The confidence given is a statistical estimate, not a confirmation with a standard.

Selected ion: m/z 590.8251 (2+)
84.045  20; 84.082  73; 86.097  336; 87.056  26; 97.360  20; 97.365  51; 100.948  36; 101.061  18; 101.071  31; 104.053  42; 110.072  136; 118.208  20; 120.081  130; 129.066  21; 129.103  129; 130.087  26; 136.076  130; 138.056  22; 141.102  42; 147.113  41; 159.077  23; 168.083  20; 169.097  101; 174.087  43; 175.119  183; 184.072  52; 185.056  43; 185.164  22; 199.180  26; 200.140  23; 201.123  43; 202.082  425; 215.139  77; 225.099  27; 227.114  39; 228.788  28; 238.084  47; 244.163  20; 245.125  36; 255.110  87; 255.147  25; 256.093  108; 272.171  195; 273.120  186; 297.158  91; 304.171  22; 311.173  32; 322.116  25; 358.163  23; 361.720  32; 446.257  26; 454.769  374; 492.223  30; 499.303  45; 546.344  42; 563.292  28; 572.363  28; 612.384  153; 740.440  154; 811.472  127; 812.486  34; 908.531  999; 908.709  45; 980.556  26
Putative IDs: {"NSAPAQINIPR": "99%"}
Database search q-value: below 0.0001
Marked peaks: 84.045 [imm Q-NH3], 86.097 [imm L/I], 87.056 [a(1)], 101.071 [imm Q], 141.102 [int. AP-CO], 159.077 [int. SA], 169.097 [int. AP], 174.087 [a(2)], 175.119 [y(1)], 184.072 [b(2)-H2O], 185.056 [b(2)-NH3], 202.082 [b(2)], 245.125 [a(3)], 255.110 [b(3)-H2O], 255.147 [y(2)-NH3], 256.093 [b(3)-NH3], 272.171 [y(2)], 273.120 [b(3)], 297.158 [int. PAQ], 446.257 [y(8)-NH3++], 454.769 [y(8)++], 499.303 [y(4)], 612.384 [y(5)], 740.440 [y(6)], 811.472 [y(7)], 908.531 [y(8)]

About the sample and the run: The sample material stems from Paracoccus denitrificans SD1. Conditions of this sample: material: cells. Protease: trypsin. Acquisition: HCD on Orbitrap Exploris 480.